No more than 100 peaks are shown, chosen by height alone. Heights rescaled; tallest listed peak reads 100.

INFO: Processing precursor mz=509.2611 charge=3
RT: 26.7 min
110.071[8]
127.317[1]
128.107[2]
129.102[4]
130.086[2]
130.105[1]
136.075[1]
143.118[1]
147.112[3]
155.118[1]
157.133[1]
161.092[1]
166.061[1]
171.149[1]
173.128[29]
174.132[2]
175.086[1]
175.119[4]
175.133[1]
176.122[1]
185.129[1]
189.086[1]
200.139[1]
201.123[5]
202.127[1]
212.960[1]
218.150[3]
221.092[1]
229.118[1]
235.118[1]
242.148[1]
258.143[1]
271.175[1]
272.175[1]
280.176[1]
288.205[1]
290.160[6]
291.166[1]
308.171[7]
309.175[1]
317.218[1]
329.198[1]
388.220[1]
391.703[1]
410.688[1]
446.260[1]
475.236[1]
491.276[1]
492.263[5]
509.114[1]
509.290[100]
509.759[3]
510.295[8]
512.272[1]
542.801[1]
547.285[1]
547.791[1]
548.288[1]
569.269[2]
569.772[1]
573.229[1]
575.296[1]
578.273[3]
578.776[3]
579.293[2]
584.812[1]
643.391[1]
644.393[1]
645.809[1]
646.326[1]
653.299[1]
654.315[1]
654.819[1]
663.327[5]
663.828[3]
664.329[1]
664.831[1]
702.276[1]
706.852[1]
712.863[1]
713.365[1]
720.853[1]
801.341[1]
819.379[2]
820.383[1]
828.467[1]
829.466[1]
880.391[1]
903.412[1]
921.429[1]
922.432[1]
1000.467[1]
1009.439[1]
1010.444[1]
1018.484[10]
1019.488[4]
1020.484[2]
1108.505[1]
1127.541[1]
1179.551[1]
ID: TVGIHPTC[Propionamide]AEEVAK, 0.99
Mods: propionamide on C8 | Elemental formula: C65H108N18O22S | Precursor error: +0.6 ppm | Matched intensity: 41% | Cleavages seen: 11 of 13 | From protein: Thioredoxin reductase 2, mitochondrial (TXNRD2, Q9N2I8) | Order taken from the database: T7-A9
Peak identities:
y1: 147.11
y2: 218.15
y3: 317.22
y4: 446.26
y5: 575.30
y8: 921.43
y9: 1018.48
y10(2+): 578.27
y12(2+): 663.33
y13(2+): 712.86
b2: 201.12
b3: 258.14
y1-18: 129.10
y1-17: 130.09
y2-18: 200.14
y8-18: 903.41
y9-18: 1000.47
y10-18(2+): 569.27
y12-18(2+): 654.32
b12-18(2+): 645.81
a2: 173.13
internal EV: 229.12
internal HP: 235.12
internal GIH: 308.17
internal PTC[Propionamide]AE: 573.23
internal PTC[Propionamide]AEE: 702.28
H immonium: 110.07
y1-18+i: 130.11
a2+i: 174.13
a2+2i: 175.13
b2+i: 202.13
internal GIH+i: 309.18
y10-18(2+)+i: 569.77
y10(2+)+i: 578.78
y12-18(2+)+i: 654.82
y12(2+)+i: 663.83
y12(2+)+2i: 664.33
y12(2+)+3i: 664.83
y13(2+)+i: 713.37
y8+i: 922.43
y9+i: 1019.49
y9+2i: 1020.48

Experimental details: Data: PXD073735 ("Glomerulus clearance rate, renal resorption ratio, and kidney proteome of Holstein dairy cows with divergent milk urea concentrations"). Taxon: Bos taurus. Proteins were digested with trypsin. Analysis was carried out on Q Exactive HF.